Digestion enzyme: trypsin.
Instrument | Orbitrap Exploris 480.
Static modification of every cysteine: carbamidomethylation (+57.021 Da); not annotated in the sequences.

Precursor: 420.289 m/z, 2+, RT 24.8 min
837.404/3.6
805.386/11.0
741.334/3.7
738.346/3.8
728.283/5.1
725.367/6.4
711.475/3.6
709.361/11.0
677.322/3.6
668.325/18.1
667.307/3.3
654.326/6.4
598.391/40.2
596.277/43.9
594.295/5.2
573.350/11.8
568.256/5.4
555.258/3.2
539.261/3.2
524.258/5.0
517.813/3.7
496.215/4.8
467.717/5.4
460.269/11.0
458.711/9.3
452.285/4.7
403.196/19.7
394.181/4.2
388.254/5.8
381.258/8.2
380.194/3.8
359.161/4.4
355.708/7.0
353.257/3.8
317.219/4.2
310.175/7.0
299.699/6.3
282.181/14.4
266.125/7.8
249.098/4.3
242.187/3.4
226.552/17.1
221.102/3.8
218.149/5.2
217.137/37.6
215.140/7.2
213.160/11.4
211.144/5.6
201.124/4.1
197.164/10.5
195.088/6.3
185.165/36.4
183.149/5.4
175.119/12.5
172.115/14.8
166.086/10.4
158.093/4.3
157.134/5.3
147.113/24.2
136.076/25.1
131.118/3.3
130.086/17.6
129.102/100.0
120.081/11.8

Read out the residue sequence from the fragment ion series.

The precursor is at m/z 420.289, its charge is 2+, and its neutral mass is 838.563 Da.

y ladder from the C-terminus, baseline water + proton = 19.018:
y1 147.113: +128.095 = K
y2 218.149: +71.036 = A
y3 317.219: +99.070 = V
y4 388.254: +71.035 = A
y6 598.391: +210.137 = possibly L/I + P
y7 711.475: +113.084 = L/I
From the final y ion to the full peptide (MH+): 128.10 = K

Partial sequence: KL[210.137 Da]AVAK. I and L are not distinguished.

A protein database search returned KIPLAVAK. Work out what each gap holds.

Gap 210.137 -> PL (210.137)
The peptide's calculated mass is 838.564 Da.

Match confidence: near certain
Peaks accounted for: 147.113 y1 +K; 218.149 y2 +A; 317.219 y3 +V; 388.254 y4 +A; 598.391 y6 +PL; 299.699 y6 2+; 711.475 y7 +I; 242.187 b2 +KI; 129.102 y1-H2O; 130.086 y1-NH3; 201.124 y2-NH3